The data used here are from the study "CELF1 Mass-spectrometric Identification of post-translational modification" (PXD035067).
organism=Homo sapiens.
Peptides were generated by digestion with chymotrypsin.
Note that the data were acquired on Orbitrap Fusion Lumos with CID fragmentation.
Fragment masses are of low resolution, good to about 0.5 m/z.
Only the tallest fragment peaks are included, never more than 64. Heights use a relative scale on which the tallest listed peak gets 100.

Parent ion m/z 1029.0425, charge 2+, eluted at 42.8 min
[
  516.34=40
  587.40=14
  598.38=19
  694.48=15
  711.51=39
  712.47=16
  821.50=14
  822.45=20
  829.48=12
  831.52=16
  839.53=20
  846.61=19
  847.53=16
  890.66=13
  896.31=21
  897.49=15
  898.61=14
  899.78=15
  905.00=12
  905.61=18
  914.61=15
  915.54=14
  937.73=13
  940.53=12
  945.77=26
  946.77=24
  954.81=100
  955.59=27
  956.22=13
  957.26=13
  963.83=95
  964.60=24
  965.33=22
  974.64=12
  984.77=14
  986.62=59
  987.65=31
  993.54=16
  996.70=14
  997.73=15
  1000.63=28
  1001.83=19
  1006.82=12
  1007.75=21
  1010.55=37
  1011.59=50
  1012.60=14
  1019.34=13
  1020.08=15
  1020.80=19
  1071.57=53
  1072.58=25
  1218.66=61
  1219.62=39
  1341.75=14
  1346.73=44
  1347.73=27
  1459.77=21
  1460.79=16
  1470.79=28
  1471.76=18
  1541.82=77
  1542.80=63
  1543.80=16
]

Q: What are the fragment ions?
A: 516.34: y5, 587.40: y6, 974.64: y9, 1071.57: y10, 1218.66: y11, 1346.73: y12, 1459.77: y13, 829.48: y15++, 598.38: b6, 711.51: b7, 839.53: b8, 986.62: b9, 1341.75: b12, 1470.79: b13, 1541.82: b14, 963.83: b18++, 694.48: b7-NH3, 821.50: b8-H2O, 822.45: b8-NH3, 1020.08: parent-H2O++, 712.47: b7 isotope, 987.65: b9 isotope, 1072.58: y10 isotope, 1219.62: y11 isotope, 1347.73: y12 isotope, 1460.79: y13 isotope, 1471.76: b13 isotope, 1542.80: b14 isotope

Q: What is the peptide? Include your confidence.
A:
- NVADVVIKFPEEEAPSTVL - 0.99

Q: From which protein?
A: Dolichyl-diphosphooligosaccharide--protein glycosyltransferase subunit 2 (RPN2, P04844), residues 497 to 515.

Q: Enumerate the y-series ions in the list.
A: y5, y6, y9, y10, y11, y12, y13 and y15.

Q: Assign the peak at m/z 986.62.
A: What appears at m/z 986.62 is b9, namely the first 9 residues (NVADVVIKF), charge 1+.